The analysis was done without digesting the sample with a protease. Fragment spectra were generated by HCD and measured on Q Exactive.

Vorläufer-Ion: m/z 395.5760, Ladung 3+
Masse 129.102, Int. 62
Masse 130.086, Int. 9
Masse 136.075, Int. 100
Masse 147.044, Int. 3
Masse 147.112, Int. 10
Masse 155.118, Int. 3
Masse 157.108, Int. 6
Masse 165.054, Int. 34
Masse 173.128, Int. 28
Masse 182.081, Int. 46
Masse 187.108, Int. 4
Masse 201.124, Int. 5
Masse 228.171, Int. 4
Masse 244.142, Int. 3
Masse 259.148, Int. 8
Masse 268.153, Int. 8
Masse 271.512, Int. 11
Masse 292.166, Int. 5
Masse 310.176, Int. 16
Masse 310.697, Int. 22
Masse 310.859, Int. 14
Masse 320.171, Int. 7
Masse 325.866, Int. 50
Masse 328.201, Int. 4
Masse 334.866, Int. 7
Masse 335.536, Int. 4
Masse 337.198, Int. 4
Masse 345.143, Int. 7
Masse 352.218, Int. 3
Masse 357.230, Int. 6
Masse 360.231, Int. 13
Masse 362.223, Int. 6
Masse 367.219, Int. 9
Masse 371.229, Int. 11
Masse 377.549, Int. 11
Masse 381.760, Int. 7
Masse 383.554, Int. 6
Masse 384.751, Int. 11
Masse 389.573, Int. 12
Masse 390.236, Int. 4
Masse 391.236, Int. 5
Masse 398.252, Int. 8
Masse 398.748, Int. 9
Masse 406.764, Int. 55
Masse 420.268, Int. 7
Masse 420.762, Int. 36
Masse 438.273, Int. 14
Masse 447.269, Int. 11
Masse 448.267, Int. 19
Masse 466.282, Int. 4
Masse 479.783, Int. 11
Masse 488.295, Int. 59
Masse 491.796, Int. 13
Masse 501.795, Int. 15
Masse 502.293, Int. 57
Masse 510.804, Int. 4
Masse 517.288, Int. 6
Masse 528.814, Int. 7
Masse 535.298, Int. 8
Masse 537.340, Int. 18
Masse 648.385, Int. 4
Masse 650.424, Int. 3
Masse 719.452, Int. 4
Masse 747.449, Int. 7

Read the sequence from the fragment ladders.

At charge 3+, a precursor m/z of 395.5760 gives a neutral mass of 1183.706 Da.

y ladder as read from the C-terminus, with water plus a proton (19.018) as the base:
y1 147.112: +128.094 = K
y2 310.176: +163.064 = Y
y3 438.273: +128.097 = K
y4 537.340: +99.067 = V
y5 650.424: +113.084 = L/I
What is left from the last y ion to MH+: 534.29 = a gap, left open

We read the b series from the N-terminus, starting from a proton (1.007):
b2 320.171: +319.164 = a gap, perhaps R + Y
b3 448.267: +128.096 = K
b4 535.298: +87.031 = S
b5 648.385: +113.087 = L/I
b6 747.449: +99.064 = V
The last b ion falls 419.25 short of MH+ minus water, which corresponds to a gap, left open

Putting the steps together: [gap 319.164]KSLVKYK. This is not a full sequence. L stands for leucine or isoleucine, which have the same mass.

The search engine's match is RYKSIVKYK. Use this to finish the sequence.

RY weighs 319.164, for the gap of 319.164.
Calculated mass 1183.708 Da; observed 1183.706 Da.

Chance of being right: 0.99
Fragment annotation:
Imm-Y 136.075
y1-H2O 129.102
b3 448.267
y4 537.340
y2 310.176
y3 438.273
parent-H2O³⁺ 389.573
y1 147.112
y1-NH3 130.086
b4-H2O²⁺ 259.148
b4²⁺ 268.153
b4 535.298
b2 320.171
a3 420.268
b6 747.449
b4-H2O 517.288
y2-H2O 292.166
int. VKY 391.236
b5 648.385
b8-H2O²⁺ 510.804
y6-H2O 719.452
y5 650.424